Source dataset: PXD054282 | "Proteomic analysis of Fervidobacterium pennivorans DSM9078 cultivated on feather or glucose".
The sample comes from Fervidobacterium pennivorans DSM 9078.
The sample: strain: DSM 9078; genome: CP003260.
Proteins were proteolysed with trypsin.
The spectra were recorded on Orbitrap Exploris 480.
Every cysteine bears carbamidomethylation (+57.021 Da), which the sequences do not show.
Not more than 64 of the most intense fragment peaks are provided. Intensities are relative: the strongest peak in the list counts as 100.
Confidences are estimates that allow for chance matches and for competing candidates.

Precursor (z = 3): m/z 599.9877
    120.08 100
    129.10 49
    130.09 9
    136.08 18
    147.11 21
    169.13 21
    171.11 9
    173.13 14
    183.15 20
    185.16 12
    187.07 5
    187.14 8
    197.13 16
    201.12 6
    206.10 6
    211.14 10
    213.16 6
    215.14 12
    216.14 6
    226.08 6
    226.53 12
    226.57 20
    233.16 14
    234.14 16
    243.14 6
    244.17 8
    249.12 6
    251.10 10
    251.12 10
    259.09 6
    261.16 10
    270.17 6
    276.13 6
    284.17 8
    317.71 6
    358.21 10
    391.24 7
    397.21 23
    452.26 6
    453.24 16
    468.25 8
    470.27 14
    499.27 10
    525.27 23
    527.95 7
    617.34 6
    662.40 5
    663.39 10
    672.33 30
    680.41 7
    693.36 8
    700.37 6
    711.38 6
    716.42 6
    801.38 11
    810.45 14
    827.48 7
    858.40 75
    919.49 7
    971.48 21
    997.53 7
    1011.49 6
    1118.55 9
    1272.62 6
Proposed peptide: QNKVPIFLGEFGAYSK (0.99)
PTMs: none | Chemical formula: C85H128N20O23 | Calculated mass: 1796.9461 Da | Explained intensity: 70% | Cleavages seen: 11 of 15 | Source protein: Endoglucanase (Ferpe_1841, H9UEE9) | Location: 288-303 | Organism: Fervidobacterium pennivorans | Neutral mass: 1796.941 Da | Order not shown by the fragments: Q1-V4, G12-A13
Ion assignments:
    120.08 100 [immonium F]
    129.10 49 [y1-18]
    130.09 9 [y1-17]
    136.08 18 [immonium Y]
    147.11 21 [y1]
    169.13 21 [internal-VP-28]
    171.11 9 [internal-LG]
    173.13 14 [none]
    183.15 20 [internal-PI-28]
    185.16 12 [none]
    187.07 5 [internal-GE]
    187.14 8 [none]
    197.13 16 [internal-VP]
    201.12 6 [none]
    206.10 6 [none]
    211.14 10 [internal-PI]
    213.16 6 [none]
    215.14 12 [none]
    216.14 6 [y2-18]
    226.08 6 [b2-17]
    226.53 12 [none]
    226.57 20 [none]
    233.16 14 [none]
    234.14 16 [y2]
    243.14 6 [none]
    244.17 8 [none]
    249.12 6 [none]
    251.10 10 [internal-YS]
    251.12 10 [none]
    259.09 6 [none]
    261.16 10 [none]
    270.17 6 [none]
    276.13 6 [internal-FGA]
    284.17 8 [b5^2+]
    317.71 6 [none]
    358.21 10 [internal-PIF]
    391.24 7 [none]
    397.21 23 [y3]
    452.26 6 [b4-18]
    453.24 16 [b4-17]
    468.25 8 [none]
    470.27 14 [b4]
    499.27 10 [none]
    525.27 23 [y5]
    527.95 7 [none]
    617.34 6 [none]
    662.40 5 [b6-18]
    663.39 10 [b6-17]
    672.33 30 [y6]
    680.41 7 [b6]
    693.36 8 [none]
    700.37 6 [none]
    711.38 6 [none]
    716.42 6 [none]
    801.38 11 [y7]
    810.45 14 [b7-17]
    827.48 7 [b7]
    858.40 75 [y8]
    919.49 7 [none]
    971.48 21 [y9]
    997.53 7 [none]
    1011.49 6 [none]
    1118.55 9 [y10]
    1272.62 6 [none]